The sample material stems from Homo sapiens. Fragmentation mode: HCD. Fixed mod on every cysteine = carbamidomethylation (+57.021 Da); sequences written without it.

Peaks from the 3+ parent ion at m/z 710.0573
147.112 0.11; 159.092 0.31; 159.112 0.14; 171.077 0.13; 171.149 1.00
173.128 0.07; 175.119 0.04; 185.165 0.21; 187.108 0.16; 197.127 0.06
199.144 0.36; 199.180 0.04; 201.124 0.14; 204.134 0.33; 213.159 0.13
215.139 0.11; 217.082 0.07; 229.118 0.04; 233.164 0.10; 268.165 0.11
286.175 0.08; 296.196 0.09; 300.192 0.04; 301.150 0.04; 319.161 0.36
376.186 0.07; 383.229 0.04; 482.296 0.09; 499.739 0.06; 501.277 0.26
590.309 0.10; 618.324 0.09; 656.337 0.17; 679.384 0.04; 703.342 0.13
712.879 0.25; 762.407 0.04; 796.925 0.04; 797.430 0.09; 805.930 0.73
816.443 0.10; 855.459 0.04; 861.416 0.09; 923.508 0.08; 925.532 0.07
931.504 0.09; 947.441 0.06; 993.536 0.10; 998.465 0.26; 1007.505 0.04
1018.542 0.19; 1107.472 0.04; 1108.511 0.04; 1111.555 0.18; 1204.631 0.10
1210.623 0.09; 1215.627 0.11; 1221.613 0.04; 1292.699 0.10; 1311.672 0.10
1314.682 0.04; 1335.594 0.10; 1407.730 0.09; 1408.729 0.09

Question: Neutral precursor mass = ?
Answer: The calculation (m/z − 1.00728) × 3 returns 2127.150 Da.

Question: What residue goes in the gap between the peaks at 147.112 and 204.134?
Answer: The peaks are 57.022 apart, matching glycine (G) with residue mass 57.021.

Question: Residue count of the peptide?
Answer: 18 residues long.

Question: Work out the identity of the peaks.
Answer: 147.11 (y(1)+) | 204.13 (y(2)+) | 319.16 (y(3)+) | 618.32 (y(5)+) | 861.42 (y(7)+) | 998.47 (y(8)+) | 499.74 (y(8)++) | 1111.56 (y(9)+) | 1210.62 (y(10)+) | 1311.67 (y(11)+) | 656.34 (y(11)++) | 712.88 (y(12)++) | 762.41 (y(13)++) | 805.93 (y(14)++) | 855.46 (y(15)++) | 187.11 (y(2)-NH3+) | 301.15 (y(5)-NH3++) | 1407.73 (y(12)-NH3+) | 796.93 (y(14)-H2O++) | 501.28 (b(4)-NH3+) | 171.15 (internal-VV-CO) | 173.13 (internal-TV-CO) | 185.17 (internal-VL-CO) | 197.13 (internal-LT-H2O) | 199.14 (internal-VV) | 201.12 (internal-TV) | 213.16 (internal-VL) | 215.14 (internal-LT) | 229.12 (internal-LN(deam)) | 268.17 (internal-VVS-H2O) | 286.18 (internal-VVS) | 300.19 (internal-SVL) | 159.09 (imm. W) | 1408.73 (y(12)-NH3+ iso1)

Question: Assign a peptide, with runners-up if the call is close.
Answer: YRVVSVLTVLHQDWLN(deam)GK
Confidence: near certain, 99%